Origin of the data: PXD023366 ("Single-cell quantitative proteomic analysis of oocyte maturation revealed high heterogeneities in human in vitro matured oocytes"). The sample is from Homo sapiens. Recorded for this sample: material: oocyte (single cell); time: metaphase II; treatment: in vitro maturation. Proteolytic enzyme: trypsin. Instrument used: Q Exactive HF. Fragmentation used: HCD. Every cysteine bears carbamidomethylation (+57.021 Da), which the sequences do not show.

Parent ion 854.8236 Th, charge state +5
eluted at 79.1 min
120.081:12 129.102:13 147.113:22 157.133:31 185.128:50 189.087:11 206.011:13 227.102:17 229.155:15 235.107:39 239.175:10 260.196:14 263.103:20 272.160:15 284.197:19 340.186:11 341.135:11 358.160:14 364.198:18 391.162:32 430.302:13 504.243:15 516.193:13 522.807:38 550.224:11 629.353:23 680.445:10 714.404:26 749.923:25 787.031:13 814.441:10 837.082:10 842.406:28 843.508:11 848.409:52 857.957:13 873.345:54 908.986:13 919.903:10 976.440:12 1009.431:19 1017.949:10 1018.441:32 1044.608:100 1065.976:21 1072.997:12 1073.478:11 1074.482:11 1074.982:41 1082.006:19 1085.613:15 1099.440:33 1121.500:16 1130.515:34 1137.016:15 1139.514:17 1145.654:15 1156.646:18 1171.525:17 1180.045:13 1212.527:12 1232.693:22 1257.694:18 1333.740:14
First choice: DFQLCCQTPTDLHAHFLADALTSEAGLTANQYHLGLLK (90%)
Molecular formula: C188H289N51O59S2
Precursor error: +4.5 ppm
Bond coverage: 16 of 37
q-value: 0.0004
Protein's organism: Homo sapiens
Precursor neutral mass: 4269.082 Da
Order not fixed by the main ion series: D1-F2, C5-A20, L21-T22, G26-L27, N30-Q31, H33-L34, G35-L36
Assignments: imm F (120.081), y1-H2O (129.102), y1 (147.113), a2 (235.107), y2 (260.196), b2 (263.103), int. GLT (272.160), int. LGL (284.197), b3 (391.162), y4 (430.302), b4 (504.243), y11^2+ (629.353), y6 (680.445), y13^2+ (714.404), y14^2+ (749.923), y15^2+ (814.441), y7 (843.508), y16^2+ (857.957), y9 (1085.613), y10 (1156.646), b20^2+ (1171.525), y11 (1257.694)